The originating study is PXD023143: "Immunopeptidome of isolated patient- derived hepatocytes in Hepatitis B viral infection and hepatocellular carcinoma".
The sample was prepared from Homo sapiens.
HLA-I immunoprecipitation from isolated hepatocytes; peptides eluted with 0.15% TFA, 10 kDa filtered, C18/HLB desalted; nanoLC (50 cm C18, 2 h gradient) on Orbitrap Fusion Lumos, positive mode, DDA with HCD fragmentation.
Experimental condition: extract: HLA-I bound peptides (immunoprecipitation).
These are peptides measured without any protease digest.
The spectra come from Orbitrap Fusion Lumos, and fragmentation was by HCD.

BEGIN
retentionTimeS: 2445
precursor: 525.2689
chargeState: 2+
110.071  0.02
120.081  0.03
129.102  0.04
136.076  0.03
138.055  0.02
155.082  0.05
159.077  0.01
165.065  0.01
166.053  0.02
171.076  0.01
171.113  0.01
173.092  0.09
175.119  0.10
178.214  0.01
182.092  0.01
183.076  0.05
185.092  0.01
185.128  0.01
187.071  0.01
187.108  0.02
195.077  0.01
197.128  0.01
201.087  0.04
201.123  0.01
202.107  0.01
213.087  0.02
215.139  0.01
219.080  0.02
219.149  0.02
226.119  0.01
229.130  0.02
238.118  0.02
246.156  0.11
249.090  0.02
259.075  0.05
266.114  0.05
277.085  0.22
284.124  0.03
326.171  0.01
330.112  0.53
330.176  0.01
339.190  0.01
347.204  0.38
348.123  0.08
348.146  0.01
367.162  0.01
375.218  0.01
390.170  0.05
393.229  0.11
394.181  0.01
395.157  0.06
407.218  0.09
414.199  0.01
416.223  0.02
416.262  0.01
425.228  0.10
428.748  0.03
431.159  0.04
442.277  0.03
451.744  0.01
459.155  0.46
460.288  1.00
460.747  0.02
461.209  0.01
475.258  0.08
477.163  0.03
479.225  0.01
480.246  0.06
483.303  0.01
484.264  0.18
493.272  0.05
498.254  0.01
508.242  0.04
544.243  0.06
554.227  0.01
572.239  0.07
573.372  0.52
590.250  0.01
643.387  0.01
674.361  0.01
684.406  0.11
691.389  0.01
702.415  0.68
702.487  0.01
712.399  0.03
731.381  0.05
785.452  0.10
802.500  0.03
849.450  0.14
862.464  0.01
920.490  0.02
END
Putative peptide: EAM(ox)EILTAR 0.99
Calculated monoisotopic mass: 1048.5223 Da
Error: +0.9 ppm
Share of listed intensity explained: 79%
Organism: Homo sapiens
Observed mass: 1048.523 Da
Annotation: y4 = 460.29 | y6 = 702.42 | b3-H2O = 330.11 | y5 = 573.37 | b4-H2O = 459.16 | y3 = 347.20 | int. M(ox)E = 277.09 | y7 = 849.45 | y7-CH4SO++ = 393.23 | y2 = 246.16 | y6-H2O = 684.41 | y7-CH4SO = 785.45 | y1 = 175.12 | y7++ = 425.23 | a2 = 173.09 | b3 = 348.12 | b5-H2O = 572.24 | precursor-CH4SO++ = 493.27 | int. M(ox)E-H2O = 259.08 | int. M(ox)EI = 390.17 | b2-H2O = 183.08 | b2 = 201.09 | y8-CH4SO++ = 428.75 | y4-H2O = 442.28 | b4 = 477.16 | b3-CH4SO = 284.12 | int. M(ox)E-CO = 249.09 | y2-NH3 = 229.13 | y8++ = 460.75 | int. AM(ox) = 219.08 | y8 = 920.49 | y7-H2O++ = 416.22 | int. LT-H2O = 197.13 | y3-NH3 = 330.18 | int. LT = 215.14 | int. AM(ox)EI = 461.21 | b5 = 590.25 | y8-H2O++ = 451.74